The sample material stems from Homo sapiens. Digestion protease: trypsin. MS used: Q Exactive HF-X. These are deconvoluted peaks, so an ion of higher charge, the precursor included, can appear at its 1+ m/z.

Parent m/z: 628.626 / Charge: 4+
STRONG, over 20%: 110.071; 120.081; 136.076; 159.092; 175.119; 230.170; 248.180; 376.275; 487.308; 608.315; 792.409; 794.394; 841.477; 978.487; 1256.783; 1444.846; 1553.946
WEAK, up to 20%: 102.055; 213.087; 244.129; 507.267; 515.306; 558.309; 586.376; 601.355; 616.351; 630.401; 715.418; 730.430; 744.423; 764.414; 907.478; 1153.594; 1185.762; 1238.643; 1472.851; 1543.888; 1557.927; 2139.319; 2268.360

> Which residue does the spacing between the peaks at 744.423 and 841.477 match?
The step is 97.054; proline (P) has residue mass 97.053 and matches it.

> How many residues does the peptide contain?
Length: 18 residues.

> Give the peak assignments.
y1	175.119
y6	744.423
y7	841.477
y11	1553.946
y14	2139.319
y15	2268.360
b3	244.129
b5	730.430
b9	1444.846
b10	1557.927
int. VEK[+229.1629]	586.376
int. EK[+229.1629]E	616.351
int. VEK[+229.1629]E	715.418
Imm-E	102.055
cleaved tag	230.170

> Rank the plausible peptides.
SGVEK[+229.1629]EVEK[+229.1629]LLPDLEVLR
Conf.: confident, 99%

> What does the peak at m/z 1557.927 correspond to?
Peak m/z 1557.927 -> b10: the first 10 residues (SGVEKEVEKL), charge 1+.

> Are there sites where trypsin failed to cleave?
2, located after K5 and K9.

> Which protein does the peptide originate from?
Envoplakin (EVPL, Q92817), residues 1225 to 1242.